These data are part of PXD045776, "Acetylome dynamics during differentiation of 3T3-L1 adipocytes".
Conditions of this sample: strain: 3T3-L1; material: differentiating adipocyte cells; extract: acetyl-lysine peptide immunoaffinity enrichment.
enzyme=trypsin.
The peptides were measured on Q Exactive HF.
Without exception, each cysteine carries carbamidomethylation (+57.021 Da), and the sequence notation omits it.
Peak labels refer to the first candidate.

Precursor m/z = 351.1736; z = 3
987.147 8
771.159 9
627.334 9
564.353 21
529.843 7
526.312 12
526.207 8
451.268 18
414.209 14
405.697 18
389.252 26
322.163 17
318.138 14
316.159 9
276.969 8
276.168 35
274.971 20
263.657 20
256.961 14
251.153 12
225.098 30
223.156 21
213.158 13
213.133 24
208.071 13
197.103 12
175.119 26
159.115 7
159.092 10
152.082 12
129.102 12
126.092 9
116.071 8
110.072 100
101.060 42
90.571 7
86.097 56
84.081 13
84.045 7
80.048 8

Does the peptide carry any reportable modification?
Modifications to report: none.

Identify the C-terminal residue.
Arginine, R.

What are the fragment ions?
* 110.072 = imm. H
* 86.097 = imm. L/I
* 276.168 = y2
* 225.098 = b2
* 389.252 = y3
* 175.119 = y1
* 223.156 = internal-HI-CO
* 263.657 = y4^2+
* 405.697 = y6-NH3^2+
* 322.163 = y7^3+
* 414.209 = y6^2+
* 251.153 = internal-HI
* 526.312 = y4
* 197.103 = a2
* 159.092 = imm. W
* 526.207 = b4

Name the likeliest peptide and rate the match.
SHWDHITR (99%)